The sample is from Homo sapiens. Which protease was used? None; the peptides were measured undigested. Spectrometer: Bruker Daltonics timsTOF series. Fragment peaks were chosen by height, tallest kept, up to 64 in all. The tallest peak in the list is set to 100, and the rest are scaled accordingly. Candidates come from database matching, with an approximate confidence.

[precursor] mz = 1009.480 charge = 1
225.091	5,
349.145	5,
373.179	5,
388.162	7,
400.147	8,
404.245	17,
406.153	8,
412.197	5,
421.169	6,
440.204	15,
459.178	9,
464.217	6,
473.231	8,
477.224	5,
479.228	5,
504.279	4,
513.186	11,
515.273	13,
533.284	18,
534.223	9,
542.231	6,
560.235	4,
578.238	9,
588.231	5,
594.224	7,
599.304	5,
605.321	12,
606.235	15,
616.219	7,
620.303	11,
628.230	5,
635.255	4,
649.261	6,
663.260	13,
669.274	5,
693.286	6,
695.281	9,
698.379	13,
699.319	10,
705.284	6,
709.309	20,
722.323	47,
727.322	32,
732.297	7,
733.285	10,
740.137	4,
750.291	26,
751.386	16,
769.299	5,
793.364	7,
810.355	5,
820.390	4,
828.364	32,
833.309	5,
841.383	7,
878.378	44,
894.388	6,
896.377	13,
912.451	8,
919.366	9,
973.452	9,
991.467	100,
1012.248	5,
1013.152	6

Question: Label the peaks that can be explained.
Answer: precursor-H2O at 991.467 | b(8) at 878.378 | b(7) at 750.291 | y(5) at 533.284 | y(4) at 404.245 | y(7) at 751.386 | b(5) at 606.235 | y(5)-H2O at 515.273 | b(6) at 663.260 | b(4)-H2O at 459.178 | a(5) at 578.238 | b(3) at 406.153 | b(5)-H2O at 588.231 | a(6) at 635.255

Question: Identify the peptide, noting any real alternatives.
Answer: EEFAEGSKI (high, 99%)

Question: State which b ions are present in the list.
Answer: b3, b5, b6, b7 and b8.

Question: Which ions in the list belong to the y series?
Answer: y4, y5 and y7.